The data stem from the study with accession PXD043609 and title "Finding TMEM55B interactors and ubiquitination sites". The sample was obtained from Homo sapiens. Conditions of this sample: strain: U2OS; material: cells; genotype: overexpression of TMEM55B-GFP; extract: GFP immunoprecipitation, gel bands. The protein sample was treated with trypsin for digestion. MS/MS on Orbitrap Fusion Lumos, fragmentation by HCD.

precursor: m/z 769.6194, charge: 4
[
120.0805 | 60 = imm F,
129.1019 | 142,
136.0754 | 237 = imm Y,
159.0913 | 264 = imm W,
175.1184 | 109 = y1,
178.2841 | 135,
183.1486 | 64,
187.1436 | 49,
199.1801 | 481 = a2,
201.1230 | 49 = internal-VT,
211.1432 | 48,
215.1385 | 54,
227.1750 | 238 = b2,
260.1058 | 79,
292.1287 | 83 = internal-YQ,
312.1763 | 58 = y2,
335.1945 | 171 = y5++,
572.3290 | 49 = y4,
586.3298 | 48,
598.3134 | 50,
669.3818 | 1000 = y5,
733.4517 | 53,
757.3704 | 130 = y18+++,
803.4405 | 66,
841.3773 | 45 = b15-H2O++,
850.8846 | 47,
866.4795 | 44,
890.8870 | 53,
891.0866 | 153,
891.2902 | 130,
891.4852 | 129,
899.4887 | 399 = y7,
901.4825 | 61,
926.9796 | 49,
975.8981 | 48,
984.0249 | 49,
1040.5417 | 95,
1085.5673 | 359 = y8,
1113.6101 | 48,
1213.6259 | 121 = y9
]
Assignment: LLMNSC(cam)SEDKYVTSAYQWMVPFLHR
Certainty: 90%
Elemental formula: C138H207N35O39S3; Matched intensity: 69%; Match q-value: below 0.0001; Organism: Homo sapiens; Precursor neutral mass: 3074.448 Da; Residues whose order the peaks leave open: M3-S7, E8-Y16, M19-V20, F22-L23